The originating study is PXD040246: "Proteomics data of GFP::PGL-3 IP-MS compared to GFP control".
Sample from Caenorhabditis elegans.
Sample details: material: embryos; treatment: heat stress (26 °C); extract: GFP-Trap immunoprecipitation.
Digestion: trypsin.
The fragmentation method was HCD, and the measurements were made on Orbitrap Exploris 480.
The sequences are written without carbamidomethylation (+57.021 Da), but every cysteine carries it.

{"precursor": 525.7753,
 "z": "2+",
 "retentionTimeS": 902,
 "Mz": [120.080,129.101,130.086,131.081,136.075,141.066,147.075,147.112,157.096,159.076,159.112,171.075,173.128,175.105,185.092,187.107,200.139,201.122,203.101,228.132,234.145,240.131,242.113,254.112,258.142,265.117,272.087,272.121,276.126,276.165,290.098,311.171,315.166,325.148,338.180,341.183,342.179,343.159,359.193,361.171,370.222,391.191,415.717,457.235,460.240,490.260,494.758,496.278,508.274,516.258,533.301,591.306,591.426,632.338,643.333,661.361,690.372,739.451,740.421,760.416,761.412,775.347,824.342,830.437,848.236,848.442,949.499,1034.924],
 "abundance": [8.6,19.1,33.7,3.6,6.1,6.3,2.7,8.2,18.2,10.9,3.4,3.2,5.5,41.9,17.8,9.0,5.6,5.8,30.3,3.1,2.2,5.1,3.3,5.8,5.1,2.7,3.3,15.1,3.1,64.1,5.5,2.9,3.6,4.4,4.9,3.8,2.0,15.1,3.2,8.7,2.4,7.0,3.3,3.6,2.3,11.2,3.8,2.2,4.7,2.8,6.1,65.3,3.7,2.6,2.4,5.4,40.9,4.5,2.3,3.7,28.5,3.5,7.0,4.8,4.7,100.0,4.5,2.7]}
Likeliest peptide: TTSAVTVDTR
ID confidence: 0.99
Other candidates: none
Modifications: none; Calculated mass: 1049.5353 Da; Error: +0.7 ppm; Explained intensity: 68%; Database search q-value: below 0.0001; Protein: DNA repair and recombination protein RAD54-like (rad-54.b, Q9U2S8); Location: 192-201; Organism: Caenorhabditis elegans; Observed mass: 1049.536 Da
Assigned peaks: int(SA-28) = 131.081, int(SA-18) = 141.066, int(SA) = 159.076, int(VT-28) = 173.128, a2 = 175.105, b2-18 = 185.092, int(VT) = 201.122, b2 = 203.101, int(SAV-18) = 240.131, int(SAV) = 258.142, b3-18 = 272.121, y2 = 276.165, b4-18 = 343.159, int(TSAV) = 359.193, b4 = 361.171, y3 = 391.191, y8-18(2+) = 415.717, b5 = 460.240, y4 = 490.260, y5 = 591.306, y6 = 690.372, y7 = 761.412, y8-18 = 830.437, y8 = 848.442